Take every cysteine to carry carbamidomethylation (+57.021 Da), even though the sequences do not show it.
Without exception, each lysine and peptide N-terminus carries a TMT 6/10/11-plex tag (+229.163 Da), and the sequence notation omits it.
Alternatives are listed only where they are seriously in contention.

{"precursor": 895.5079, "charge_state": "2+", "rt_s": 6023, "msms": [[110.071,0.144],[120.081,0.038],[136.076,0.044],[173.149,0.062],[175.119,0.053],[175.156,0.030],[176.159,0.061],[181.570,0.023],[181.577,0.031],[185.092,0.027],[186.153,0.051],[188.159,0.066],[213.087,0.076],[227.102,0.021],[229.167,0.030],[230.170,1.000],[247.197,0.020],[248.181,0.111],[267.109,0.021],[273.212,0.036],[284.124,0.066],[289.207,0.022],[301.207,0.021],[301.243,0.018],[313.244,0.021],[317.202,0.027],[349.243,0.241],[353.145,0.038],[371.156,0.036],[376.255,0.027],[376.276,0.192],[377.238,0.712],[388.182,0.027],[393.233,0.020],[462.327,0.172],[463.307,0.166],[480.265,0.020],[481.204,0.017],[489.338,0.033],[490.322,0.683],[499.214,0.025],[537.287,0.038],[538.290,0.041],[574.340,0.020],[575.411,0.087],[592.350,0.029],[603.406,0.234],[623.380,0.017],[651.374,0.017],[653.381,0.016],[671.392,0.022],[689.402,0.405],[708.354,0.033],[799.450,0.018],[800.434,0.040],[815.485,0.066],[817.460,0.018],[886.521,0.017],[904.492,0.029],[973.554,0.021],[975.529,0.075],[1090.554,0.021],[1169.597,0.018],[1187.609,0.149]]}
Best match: FLIPN[Deamidated]ASQPESK, probability 99%
Theoretical neutral mass: 1789.0027 Da
Matched intensity: 79%
Cleavages seen: 11 of 11
Source protein: 14-3-3 protein zeta/delta (Ywhaz, P63101)
Protein positions: 104-115
Species: Mus musculus
Neutral mass: 1789.001 Da
Fragment matches: 230.17 = intact tag | 377.24 = b1 | 490.32 = b2 | 689.40 = y4 | 349.24 = a1 | 603.41 = b3 | 376.28 = y1 | 462.33 = a2 | 463.31 = y2 | 1187.61 = y9 | 575.41 = a3 | 213.09 = PN[Deamidated] internal | 975.53 = y7 | 284.12 = PN[Deamidated]A internal | 815.49 = b5 | 800.43 = y5-NH3 | 120.08 = immonium F | 371.16 = PN[Deamidated]AS internal | 592.35 = y3 | 904.49 = y6 | 185.09 = PN[Deamidated]-CO internal | 499.21 = PN[Deamidated]ASQ internal | 671.39 = y4-H2O | 227.10 = PE internal | 1090.55 = y8 | 973.55 = b7 | 574.34 = y3-H2O | 1169.60 = y9-H2O | 817.46 = y5 | 799.45 = y5-H2O | 886.52 = b6

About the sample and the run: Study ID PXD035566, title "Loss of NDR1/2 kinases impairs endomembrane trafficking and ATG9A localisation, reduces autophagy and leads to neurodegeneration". The sample was taken from Mus musculus. Sample conditions: strain: C57BL/6J background; material: hippocampus; time: postnatal day 20; extract: total proteome (phospho-enrichment flow-through), high-pH reversed-phase fraction; tmt mix: 5 control and 5 Ndr1/2 double knockout hippocampi; fraction: high-pH fraction 4. The protein sample was treated with trypsin for digestion. Acquired on Orbitrap Eclipse with HCD.